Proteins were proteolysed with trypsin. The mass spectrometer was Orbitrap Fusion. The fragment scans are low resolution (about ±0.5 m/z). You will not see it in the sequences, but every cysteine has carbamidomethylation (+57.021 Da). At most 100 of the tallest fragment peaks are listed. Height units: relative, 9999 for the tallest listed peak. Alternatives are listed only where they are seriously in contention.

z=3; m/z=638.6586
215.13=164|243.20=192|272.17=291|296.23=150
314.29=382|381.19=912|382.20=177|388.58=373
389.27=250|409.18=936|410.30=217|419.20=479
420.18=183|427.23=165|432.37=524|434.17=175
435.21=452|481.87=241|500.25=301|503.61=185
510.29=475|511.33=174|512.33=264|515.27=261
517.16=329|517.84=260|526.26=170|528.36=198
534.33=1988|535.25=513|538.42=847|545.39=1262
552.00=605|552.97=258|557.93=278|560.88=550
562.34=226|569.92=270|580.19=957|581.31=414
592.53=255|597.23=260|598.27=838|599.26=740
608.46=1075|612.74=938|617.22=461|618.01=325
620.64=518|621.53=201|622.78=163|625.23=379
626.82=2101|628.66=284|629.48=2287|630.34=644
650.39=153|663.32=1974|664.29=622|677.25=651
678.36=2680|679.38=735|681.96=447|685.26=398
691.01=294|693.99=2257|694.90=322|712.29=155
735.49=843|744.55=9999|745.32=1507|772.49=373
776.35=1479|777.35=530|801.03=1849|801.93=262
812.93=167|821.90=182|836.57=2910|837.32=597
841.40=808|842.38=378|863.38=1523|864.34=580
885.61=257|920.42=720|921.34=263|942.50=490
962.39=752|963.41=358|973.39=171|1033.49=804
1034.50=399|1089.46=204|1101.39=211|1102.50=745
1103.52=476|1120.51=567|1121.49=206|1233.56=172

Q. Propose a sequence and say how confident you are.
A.
1) ELAITSDHALSLEDFPR, firm

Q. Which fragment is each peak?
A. 272.17 y2, 314.29 b3, 409.18 b4-H2O, 410.30 b4-H2O isotope, 419.20 y3, 420.18 y3 isotope, 510.29 b5-H2O, 511.33 b5-H2O isotope, 534.33 y4, 535.25 y4 isotope, 569.92 b11²⁺, 626.82 b12²⁺, 663.32 y5, 664.29 y5 isotope, 691.01 b13²⁺, 693.99 y12²⁺, 735.49 y13-H2O²⁺, 744.55 y13²⁺, 776.35 y6, 777.35 y6 isotope, 801.03 y14²⁺, 836.57 y15²⁺, 863.38 y7, 864.34 y7 isotope, 1033.49 b10-H2O, 1034.50 b10-H2O isotope

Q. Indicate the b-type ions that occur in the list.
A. b3, b11, b12 and b13.